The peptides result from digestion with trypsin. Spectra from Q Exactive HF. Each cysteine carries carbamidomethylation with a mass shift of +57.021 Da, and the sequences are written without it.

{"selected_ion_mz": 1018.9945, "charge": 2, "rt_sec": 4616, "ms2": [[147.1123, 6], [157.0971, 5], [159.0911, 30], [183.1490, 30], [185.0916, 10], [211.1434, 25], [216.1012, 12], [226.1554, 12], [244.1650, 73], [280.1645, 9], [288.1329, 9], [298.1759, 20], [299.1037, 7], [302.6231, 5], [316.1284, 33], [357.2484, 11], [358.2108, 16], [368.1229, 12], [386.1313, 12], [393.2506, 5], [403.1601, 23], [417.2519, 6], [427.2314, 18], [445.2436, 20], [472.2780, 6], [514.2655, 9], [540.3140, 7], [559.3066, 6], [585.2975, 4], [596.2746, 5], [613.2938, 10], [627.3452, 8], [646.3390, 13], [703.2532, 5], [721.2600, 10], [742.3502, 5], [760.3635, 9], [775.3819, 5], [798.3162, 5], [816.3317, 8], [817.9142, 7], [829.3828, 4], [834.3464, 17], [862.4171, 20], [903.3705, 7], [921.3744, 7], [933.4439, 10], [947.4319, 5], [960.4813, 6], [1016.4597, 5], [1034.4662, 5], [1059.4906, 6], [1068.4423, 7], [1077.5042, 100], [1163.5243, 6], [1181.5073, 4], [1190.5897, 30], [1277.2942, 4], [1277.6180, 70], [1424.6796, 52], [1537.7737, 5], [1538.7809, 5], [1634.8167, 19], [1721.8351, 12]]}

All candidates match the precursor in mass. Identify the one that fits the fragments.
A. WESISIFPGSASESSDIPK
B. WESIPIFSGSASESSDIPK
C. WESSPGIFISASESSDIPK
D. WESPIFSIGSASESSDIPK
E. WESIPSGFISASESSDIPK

Pick D, WESPIFSIGSASESSDIPK. Compare the matched b and y ions: 16 for A, 18 for B, 14 for C, 21 for D and 16 for E.

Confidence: 0.99
Peak assignments: 147.1123 = y1; 157.0971 = internal-SP-CO; 159.0911 = immonium W; 183.1490 = internal-PI-CO; 185.0916 = internal-SP; 211.1434 = internal-PI; 226.1554 = y2-H2O; 244.1650 = y2; 280.1645 = internal-SPI-H2O; 288.1329 = a2; 298.1759 = internal-SPI; 316.1284 = b2; 357.2484 = y3; 358.2108 = internal-PIF; 403.1601 = b3; 445.2436 = internal-SPIF; 472.2780 = y4; 559.3066 = y5; 585.2975 = a5; 613.2938 = b5; 646.3390 = y6; 742.3502 = b6-H2O; 760.3635 = b6; 775.3819 = y7; 817.9142 = y16 2+; 829.3828 = b7-H2O; 862.4171 = y8; 933.4439 = y9; 960.4813 = b8; 1059.4906 = y11-H2O; 1077.5042 = y11; 1190.5897 = y12; 1277.6180 = y13; 1424.6796 = y14; 1537.7737 = y15; 1538.7809 = y15 isotope; 1634.8167 = y16